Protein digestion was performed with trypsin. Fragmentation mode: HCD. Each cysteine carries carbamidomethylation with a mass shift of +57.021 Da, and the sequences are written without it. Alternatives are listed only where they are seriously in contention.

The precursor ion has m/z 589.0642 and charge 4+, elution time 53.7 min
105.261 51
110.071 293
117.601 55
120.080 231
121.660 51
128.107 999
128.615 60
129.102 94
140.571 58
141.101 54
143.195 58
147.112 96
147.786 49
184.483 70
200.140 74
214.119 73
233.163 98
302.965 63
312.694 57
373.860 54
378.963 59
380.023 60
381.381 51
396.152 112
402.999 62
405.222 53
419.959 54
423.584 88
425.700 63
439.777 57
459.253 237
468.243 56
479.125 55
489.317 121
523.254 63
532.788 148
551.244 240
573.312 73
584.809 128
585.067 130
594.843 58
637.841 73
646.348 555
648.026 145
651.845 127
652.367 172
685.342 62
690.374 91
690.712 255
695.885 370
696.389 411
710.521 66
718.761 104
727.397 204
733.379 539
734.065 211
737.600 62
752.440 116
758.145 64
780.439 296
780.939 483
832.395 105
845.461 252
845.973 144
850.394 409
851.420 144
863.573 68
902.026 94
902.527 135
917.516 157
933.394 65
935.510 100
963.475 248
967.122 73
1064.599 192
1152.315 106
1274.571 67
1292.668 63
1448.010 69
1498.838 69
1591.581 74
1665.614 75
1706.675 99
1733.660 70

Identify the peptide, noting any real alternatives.
(+42.01)-LEEHLEGIVNIFHQYSVRK
Match probability: 99%

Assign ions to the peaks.
110.071 (H immonium), 120.080 (F immonium), 128.107 (a1), 129.102 (y1-H2O), 147.112 (y1), 214.119 (int VN), 396.152 (int EEH), 425.700 (b7(2+)), 459.253 (y7(2+)), 489.317 (y4), 523.254 (a4), 532.788 (y8(2+)), 551.244 (b4), 584.809 (precursor-NH3(4+)), 637.841 (y10-NH3(2+)), 646.348 (y10(2+)), 652.367 (y5), 690.374 (y17(3+)), 695.885 (y11(2+)), 696.389 (y11(2+) iso1), 733.379 (y18(3+)), 752.440 (y12(2+)), 780.439 (y6), 780.939 (y13(2+)), 832.395 (b7-H2O), 845.461 (y14(2+)), 850.394 (b7), 851.420 (b14(2+)), 963.475 (b8)